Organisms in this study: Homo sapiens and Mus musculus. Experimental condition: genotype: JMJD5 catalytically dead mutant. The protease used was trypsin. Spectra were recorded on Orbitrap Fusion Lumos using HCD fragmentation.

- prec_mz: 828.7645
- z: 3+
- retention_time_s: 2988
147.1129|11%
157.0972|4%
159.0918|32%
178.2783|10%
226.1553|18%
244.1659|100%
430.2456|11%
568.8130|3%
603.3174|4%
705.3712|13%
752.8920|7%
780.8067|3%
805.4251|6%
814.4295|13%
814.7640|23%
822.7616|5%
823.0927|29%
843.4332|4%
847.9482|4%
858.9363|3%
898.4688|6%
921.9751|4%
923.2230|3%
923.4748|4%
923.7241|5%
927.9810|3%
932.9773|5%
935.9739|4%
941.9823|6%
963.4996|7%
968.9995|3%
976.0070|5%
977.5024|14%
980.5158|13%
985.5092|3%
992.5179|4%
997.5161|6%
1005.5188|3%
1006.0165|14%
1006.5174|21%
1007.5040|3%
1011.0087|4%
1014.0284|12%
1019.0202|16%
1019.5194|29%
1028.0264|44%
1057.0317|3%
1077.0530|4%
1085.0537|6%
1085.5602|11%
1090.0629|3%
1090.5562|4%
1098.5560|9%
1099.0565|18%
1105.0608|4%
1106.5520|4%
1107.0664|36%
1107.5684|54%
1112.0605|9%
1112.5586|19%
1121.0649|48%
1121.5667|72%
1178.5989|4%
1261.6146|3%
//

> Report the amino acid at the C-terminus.
Lysine, symbol K.

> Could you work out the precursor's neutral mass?
Neutral mass: 2483.272 Da; formula: (m/z − 1.00728) × 3.

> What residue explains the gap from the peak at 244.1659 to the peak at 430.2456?
The observed gap, 186.0797, agrees with the residue mass of tryptophan (W), 186.0793.

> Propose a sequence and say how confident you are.
- [+43.0058]-IVDQIRPDRQTLMWSATWPK (high)

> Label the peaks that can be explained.
y2 = 244.1659; b18++ isotope = 1121.5667; b18++ = 1121.0649; b17++ = 1028.0264; imm(W) = 159.0918; p-NH3+++ = 823.0927; b17-NH3++ = 1019.5194; b18-NH3++ = 1112.5586; y2-H2O = 226.1553; b17-H2O++ = 1019.0202; b16++ = 977.5024; b8 = 980.5158; y17+++ = 705.3712; y3 = 430.2456; y1 = 147.1129; b18-H2O++ = 1112.0605; y12++ = 752.8920; b15++ = 941.9823; b13++ = 805.4251; b14++ = 898.4688; p-H2O+++ = 822.7616; b15-H2O++ = 932.9773; y18-NH3++ = 1106.5520; b1 = 157.0972; y14++ = 858.9363; b9++ = 568.8130; y15-H2O++ = 927.9810